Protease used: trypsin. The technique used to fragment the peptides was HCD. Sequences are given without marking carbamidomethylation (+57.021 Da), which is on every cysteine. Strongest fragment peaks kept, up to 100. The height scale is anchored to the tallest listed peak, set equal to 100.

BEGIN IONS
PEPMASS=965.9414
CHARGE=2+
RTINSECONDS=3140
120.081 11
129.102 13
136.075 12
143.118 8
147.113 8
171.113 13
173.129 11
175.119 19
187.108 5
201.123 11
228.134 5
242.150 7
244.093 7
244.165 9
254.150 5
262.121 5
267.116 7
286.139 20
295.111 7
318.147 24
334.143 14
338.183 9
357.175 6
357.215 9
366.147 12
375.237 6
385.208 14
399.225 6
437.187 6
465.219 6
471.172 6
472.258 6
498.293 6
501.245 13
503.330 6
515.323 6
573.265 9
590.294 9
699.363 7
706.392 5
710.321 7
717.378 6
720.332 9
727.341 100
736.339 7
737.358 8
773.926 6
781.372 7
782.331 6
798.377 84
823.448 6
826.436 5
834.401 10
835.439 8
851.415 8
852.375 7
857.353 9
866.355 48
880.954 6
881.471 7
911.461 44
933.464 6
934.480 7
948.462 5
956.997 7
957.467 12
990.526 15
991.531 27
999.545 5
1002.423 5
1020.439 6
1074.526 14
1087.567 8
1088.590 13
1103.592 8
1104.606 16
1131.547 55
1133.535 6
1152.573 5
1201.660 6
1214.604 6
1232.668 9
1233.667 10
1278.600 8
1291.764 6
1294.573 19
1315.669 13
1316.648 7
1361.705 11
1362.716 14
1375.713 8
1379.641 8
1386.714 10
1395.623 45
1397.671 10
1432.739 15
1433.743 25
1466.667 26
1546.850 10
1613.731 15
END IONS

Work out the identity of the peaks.
immonium F: 120.08
immonium Y: 136.08
a2: 143.12
b2: 171.11
y1: 175.12
b3-CH4SO: 254.15
internal M(+15.99)F-CO: 267.12
internal M(+15.99)F: 295.11
b3: 318.15
y2: 338.18
internal AM(+15.99)F: 366.15
internal AM(+15.99)FA: 437.19
b4: 465.22
b5-CH4SO: 472.26
y3: 501.25
y5-NH3: 710.32
y5: 727.34
y6: 798.38
b8: 857.35
y7: 911.46
y8: 1074.53
y9: 1131.55
y10: 1294.57
y11: 1395.62
y12: 1466.67
y13: 1613.73

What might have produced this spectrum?
VAM(+15.99)FATM(+31.99)GYIAPEYYR (prob. 0.90)

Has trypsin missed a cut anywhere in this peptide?
It has none.

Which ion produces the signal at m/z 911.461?
m/z: 911.461 | Ion: y7 | Description: the last 7 residues (IAPEYYR), charge 1+

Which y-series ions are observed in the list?
y1, y2, y3, y5, y6, y7, y8, y9, y10, y11, y12 and y13.

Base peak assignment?
m/z 727.341, ion y5, the last 5 residues (PEYYR), charge 1+.